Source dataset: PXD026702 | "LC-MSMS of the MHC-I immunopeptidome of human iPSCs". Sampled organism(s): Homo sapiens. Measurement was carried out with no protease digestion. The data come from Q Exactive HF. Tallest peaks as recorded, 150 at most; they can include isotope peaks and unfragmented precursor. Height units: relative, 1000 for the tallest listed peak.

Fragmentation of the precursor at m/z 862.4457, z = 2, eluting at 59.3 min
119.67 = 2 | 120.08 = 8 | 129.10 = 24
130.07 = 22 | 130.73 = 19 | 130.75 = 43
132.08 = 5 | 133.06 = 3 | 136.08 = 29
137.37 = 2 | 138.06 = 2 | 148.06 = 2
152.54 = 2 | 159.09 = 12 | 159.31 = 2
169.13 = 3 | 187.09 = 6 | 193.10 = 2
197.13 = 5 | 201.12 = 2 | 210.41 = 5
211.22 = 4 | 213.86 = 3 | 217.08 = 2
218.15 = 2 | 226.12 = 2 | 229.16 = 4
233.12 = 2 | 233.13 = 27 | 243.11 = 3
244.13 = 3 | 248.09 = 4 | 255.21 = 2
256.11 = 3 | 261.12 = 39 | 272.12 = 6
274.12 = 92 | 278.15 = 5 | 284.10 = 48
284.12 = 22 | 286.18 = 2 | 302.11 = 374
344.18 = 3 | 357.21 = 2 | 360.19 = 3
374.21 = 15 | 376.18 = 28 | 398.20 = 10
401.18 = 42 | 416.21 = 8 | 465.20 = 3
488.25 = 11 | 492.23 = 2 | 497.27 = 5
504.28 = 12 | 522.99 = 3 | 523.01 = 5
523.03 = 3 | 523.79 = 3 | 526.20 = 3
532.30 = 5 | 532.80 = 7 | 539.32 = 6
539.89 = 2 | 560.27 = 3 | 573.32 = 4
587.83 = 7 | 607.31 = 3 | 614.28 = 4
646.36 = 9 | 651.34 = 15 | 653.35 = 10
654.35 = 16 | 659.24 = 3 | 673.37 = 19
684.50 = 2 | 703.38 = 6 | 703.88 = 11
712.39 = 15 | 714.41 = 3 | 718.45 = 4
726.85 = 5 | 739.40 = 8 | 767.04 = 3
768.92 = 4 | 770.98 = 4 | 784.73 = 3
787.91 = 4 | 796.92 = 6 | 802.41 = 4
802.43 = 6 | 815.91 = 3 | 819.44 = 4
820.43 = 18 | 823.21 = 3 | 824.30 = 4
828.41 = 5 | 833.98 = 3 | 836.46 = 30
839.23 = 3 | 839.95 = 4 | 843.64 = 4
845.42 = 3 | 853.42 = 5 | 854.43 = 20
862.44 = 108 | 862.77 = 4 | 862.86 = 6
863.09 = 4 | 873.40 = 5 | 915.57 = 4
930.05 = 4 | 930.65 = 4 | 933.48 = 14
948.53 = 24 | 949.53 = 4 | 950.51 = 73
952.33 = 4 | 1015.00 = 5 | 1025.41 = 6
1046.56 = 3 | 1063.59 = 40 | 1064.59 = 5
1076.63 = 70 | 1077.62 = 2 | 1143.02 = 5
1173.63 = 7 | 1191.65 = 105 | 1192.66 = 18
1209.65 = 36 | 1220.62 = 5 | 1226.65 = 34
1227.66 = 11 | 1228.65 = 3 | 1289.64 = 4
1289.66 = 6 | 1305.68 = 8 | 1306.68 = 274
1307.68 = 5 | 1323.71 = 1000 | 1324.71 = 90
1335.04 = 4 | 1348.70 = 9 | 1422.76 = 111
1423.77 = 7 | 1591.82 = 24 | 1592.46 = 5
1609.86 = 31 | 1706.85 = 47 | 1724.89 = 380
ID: DWVPYINGKFKKDN, probability 99%
PTMs: none
Formula: C81H118N20O22
Calculated monoisotopic mass: 1722.8730 Da
Precursor mass error: +2.3 ppm
Matched intensity: 68%
Bonds covered: 11 of 13
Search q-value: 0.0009
Source protein: Cytochrome b-c1 complex subunit 10 (UQCR11, O14957)
Protein's organism: Homo sapiens
Neutral mass: 1722.877 Da
Fragment ions:
mz,ion
120.08,F immonium
133.06,y1
136.08,Y immonium
159.09,W immonium
169.13,internal-VP-CO
197.13,internal-VP
233.13,internal-PY-CO
244.13,internal-KD
248.09,y2
261.12,internal-PY
274.12,a2
284.10,b2-H2O
302.11,b2
360.19,internal-VPY
374.21,internal-PYI
376.18,y3
401.18,b3
488.25,internal-PYIN
504.28,y4
532.30,y9^2
651.34,y5
653.35,y11-H2O^2
673.37,internal-PYINGK
703.38,y12-NH3^2
819.44,y7-NH3
836.46,y7
862.44,precursor^2
933.48,y8-NH3
950.51,y8
1046.56,y9-NH3
1063.59,y9
1064.59,y9+i
1220.62,b10
1226.65,y10
1227.66,y10+i
1305.68,y11-H2O
1306.68,y11-NH3
1307.68,y11-NH3+i
1323.71,y11
1324.71,y11+i
1348.70,b11
1422.76,y12
1423.77,y12+i
1591.82,b13